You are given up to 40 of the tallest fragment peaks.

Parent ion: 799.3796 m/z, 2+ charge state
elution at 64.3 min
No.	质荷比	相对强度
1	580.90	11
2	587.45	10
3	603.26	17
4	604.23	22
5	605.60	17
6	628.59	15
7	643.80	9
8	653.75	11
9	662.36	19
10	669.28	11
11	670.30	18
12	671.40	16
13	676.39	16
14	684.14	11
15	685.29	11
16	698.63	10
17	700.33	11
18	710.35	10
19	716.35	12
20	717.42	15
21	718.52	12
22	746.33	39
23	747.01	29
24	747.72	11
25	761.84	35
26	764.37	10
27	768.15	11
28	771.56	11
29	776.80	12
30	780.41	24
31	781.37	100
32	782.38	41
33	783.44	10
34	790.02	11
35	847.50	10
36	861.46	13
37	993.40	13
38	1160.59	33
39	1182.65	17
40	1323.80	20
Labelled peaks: y10 993.40, b7 676.39, b9 861.46, b12 1160.59, b13 1323.80, y8-H2O 847.50, b6-H2O 587.45
Candidates, best first:
  AYPATTAGQDALYQAG (very likely)
Modifications: none
Molecular formula: C70H104N18O25
Calculated mass: 1596.7420 Da
Mass error: +1.7 ppm
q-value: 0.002
Protein: Conserved domain protein (MXAN_0751, Q1DEA6)
Residues: 93-108
Measured neutral mass: 1596.745 Da

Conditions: Source species: Myxococcus xanthus DK 1622. Proteomics of Myxococcus xanthus colony boundaries formed between wild-type DK1622 and the incompatible immunity mutant ΔMXAN_0049 on agar plates. Cells from the boundary zone are compared with cells from non-boundary interaction zones (DK1622 against DK1622 and ΔMXAN_0049 against ΔMXAN_0049), with three biological replicates each. Sample details: strain: DK1622; material: colony cells from interaction zone; medium: CTT agar (1.5%); pairing: wild type with wild type (non-boundary); genotype: wild type. The digestion used trypsin. Tandem mass spectra were obtained on LTQ Orbitrap Velos by means of CID fragmentation. Fragment masses are of low resolution, good to about 0.5 m/z.